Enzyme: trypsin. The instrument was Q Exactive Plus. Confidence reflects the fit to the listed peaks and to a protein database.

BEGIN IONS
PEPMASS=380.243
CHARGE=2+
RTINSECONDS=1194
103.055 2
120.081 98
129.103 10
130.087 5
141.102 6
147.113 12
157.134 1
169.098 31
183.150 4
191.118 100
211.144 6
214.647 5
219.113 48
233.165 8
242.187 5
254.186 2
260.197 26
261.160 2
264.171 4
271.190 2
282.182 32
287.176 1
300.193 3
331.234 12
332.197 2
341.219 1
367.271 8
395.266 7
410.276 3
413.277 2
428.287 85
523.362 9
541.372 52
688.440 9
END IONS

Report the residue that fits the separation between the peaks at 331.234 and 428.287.
Difference 97.053, in line with proline (P) (residue mass 97.053).

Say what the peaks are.
mz,ion
191.118,a2
120.081,imm(F)
428.287,y4
541.372,y5
219.113,b2
282.182,internal LPA
169.098,internal PA
260.197,y2
331.234,y3
147.113,y1
129.103,y1-H2O
688.440,y6
233.165,internal FL-CO
395.266,internal LPAL
211.144,internal LP
141.102,internal PA-CO
214.647,y4 2+
130.087,y1-NH3
242.187,y2-H2O
183.150,internal LP-CO
410.276,y4-H2O
261.160,internal FL
332.197,b3
271.190,y5 2+

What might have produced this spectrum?
AFLPALK
Conf.: confident

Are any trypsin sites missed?
None were missed.

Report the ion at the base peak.
m/z 191.118: a2, the first 2 residues (AF), charge 1+, minus CO.